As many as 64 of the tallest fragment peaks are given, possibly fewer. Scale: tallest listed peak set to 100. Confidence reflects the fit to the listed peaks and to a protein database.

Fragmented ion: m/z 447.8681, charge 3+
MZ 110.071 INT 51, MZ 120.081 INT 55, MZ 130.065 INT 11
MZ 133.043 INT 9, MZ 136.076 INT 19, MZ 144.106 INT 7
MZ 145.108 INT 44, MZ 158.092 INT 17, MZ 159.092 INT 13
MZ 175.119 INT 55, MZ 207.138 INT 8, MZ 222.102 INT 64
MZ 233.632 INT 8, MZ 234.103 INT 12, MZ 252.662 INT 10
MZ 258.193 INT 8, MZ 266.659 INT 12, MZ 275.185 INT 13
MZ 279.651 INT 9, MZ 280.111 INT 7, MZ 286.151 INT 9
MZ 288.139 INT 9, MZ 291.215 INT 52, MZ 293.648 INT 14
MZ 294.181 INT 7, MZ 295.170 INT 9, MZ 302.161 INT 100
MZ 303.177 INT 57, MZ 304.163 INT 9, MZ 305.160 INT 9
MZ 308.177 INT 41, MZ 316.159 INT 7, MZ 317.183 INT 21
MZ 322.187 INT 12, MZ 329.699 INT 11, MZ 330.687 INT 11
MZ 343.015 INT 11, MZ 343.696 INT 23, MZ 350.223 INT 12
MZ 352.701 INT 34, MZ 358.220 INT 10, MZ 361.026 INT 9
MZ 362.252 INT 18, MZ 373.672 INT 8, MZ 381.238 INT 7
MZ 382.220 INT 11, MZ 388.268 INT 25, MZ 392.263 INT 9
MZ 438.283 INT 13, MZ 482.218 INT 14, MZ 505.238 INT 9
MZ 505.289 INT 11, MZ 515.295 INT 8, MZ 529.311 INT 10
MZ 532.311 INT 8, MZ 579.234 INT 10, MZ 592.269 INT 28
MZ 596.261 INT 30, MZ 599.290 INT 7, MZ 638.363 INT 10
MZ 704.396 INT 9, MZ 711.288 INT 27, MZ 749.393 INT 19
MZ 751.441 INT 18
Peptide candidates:
1) [iTRAQ4plex]-YWHDNC[Carbamidomethyl]FR 0.99
Modified residues: an iTRAQ 4-plex tag on the N-terminus and carbamidomethylation on C6
Molecular formula: C58[13C]3H80N17[15N]O15S
Calculated monoisotopic mass: 1340.5842 Da
Precursor error: -1.3 ppm
Intensity explained: 31%
Bonds covered: 5 of 7
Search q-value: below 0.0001
Organism: Mus musculus
Measured neutral mass: 1340.582 Da
Order not shown by the fragments: Y1-H3
Peak annotations: 120.081 is imm F, 175.119 is y1, 110.071 is imm H, 145.108 is intact tag, 596.261 is y4, 711.288 is y5, 136.076 is imm Y, 158.092 is y1-NH3, 482.218 is y3, 159.092 is imm W, 322.187 is y2, 579.234 is y4-NH3, 133.043 is imm C(cam), 305.160 is y2-NH3, 373.672 is b4++, 316.159 is b3++

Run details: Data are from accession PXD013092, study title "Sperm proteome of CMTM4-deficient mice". Taxon: Mus musculus. Conditions of this sample: material: sperm; itraq mix: Cmtm4 knockout and wild type. Peptides were produced with trypsin as the protease. The mass spectrometer was Q Exactive.